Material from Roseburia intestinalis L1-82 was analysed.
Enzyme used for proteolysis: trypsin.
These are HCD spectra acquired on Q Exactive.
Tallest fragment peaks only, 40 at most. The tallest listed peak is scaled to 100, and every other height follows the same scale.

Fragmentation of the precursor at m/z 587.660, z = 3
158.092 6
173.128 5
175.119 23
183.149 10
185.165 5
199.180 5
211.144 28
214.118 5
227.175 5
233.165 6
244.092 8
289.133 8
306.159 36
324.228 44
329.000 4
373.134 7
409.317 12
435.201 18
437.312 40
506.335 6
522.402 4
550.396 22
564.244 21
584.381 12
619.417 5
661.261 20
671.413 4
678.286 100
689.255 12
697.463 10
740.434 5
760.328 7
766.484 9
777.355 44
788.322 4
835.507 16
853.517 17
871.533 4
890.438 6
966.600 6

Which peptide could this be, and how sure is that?
- IPLIIFSSLVNEEMR	98%

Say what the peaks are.
y1-NH3 (158.092), y1 (175.119), a2 (183.149), internal LI-CO (199.180), b2 (211.144), internal VN (214.118), internal LI (227.175), internal NE (244.092), y2-NH3 (289.133), y2 (306.159), b3 (324.228), internal NEE (373.134), a4 (409.317), y3 (435.201), b4 (437.312), a5 (522.402), b5 (550.396), y4 (564.244), internal PLIIF (584.381), y5-NH3 (661.261), internal PLIIFS (671.413), y5 (678.286), b6 (697.463), y6-NH3 (760.328), b7-H2O (766.484), y6 (777.355), b8-H2O (853.517), b8 (871.533), y7 (890.438), b9-H2O (966.600)